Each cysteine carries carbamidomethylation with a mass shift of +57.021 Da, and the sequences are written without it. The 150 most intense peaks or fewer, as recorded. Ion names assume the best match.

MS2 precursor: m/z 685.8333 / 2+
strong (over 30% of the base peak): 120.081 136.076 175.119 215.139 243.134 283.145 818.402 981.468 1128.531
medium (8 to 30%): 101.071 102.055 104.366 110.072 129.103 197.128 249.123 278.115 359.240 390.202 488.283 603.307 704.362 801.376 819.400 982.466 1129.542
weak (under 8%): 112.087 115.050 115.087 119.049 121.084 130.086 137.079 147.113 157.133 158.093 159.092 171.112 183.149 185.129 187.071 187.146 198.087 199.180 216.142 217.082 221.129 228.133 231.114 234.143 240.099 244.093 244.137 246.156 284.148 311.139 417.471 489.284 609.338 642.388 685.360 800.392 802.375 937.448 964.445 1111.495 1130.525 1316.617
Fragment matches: 175.119 y(1), 246.156 y(2), 359.240 y(3), 488.283 y(4), 603.307 y(5), 704.362 y(6), 818.402 y(7), 981.468 y(8), 1128.531 y(9), 243.134 b(2), 390.202 b(3), 158.093 y(1)-NH3, 800.392 y(7)-H2O, 801.376 y(7)-NH3, 964.445 y(8)-NH3, 1111.495 y(9)-NH3, 215.139 a(2), 157.133 int. LA-CO, 185.129 int. LA, 217.082 int. TD, 278.115 int. YN, 283.145 int. FY-CO, 311.139 int. FY, 102.055 imm E, 112.087 imm R-NH3, 120.081 imm F, 136.076 imm Y, 121.084 imm F isotope, 137.079 imm Y isotope, 216.142 a(2) isotope, 244.137 b(2) isotope, 284.148 int. FY-CO isotope, 489.284 y(4) isotope, 802.375 y(7)-NH3 isotope, 819.400 y(7) isotope, 982.466 y(8) isotope, 1129.542 y(9) isotope
ID: LEFYNTDELAR
Match confidence: 99%
Modified residues: none
Theoretical neutral mass: 1369.6514 Da
Error: +0.5 ppm
Share of listed intensity explained: 82%
Bonds covered: 9 of 10
Source protein: Holliday junction branch migration complex subunit RuvB (ruvB, Q7WGB3)
Order not shown by the fragments: L1-E2

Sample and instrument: In terms of species, the sample is from Bordetella bronchiseptica. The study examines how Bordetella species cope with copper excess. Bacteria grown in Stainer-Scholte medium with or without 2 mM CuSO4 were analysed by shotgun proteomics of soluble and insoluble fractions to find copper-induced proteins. French press lysis; ultracentrifugation into soluble and insoluble fractions; short SDS-PAGE stacking, one gel slice per sample, in-gel trypsin digestion; nanoLC C18 500 mm, 170 min gradient; Q Exactive HCD top-15 DDA. Experimental condition: material: cells; medium: Stainer-Scholte medium. The proteins had been digested by trypsin. MS instrument: Q Exactive.